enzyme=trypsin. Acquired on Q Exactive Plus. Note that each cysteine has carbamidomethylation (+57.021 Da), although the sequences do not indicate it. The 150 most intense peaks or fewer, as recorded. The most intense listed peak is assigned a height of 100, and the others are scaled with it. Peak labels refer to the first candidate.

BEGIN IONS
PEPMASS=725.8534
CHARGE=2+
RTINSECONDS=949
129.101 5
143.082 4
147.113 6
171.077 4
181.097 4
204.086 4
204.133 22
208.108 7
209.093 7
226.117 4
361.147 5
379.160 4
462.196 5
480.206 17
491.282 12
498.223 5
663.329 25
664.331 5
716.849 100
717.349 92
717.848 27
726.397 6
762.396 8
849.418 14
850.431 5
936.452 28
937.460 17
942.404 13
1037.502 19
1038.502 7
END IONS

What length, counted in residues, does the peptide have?
It contains 15 residues.

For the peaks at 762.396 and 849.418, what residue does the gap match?
The residue matching the gap of 87.022 is serine (S), residue mass 87.032.

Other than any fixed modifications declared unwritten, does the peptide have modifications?
No modifications to list.

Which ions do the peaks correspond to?
147.11 -> y1 +K, 204.13 -> y2 +G, 491.28 -> y5 +SSL, 663.33 -> y7 +GD, 762.40 -> y8 +V, 849.42 -> y9 +S, 936.45 -> y10 +S, 1037.50 -> y11 +T, 226.12 -> b2 +QP, 129.10 -> y1-H2O, 208.11 -> b2-H2O, 209.09 -> b2-NH3, 498.22 -> b5-NH3, 942.40 -> b10-H2O, 716.85 -> precursor-H2O(2+), 664.33 -> y7 13C, 717.35 -> precursor-H2O(2+) 13C, 717.85 -> precursor-H2O(2+) 13C2, 937.46 -> y10 13C, 1038.50 -> y11 13C

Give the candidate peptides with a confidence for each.
QPSTTSSVGDSSLGK
P(correct): 0.99
Alternative assignments: n/a

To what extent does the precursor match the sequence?
We calculate m/z 725.8546, so the error is -1.7 ppm.

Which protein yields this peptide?
Extended synaptotagmin-2 (NEZAVI_LOCUS10600, A0A9P0HFT7), residues 659 to 673.

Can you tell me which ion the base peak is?
The annotation at m/z 716.849 is precursor-H2O(2+), which stands for the whole peptide after loss of water.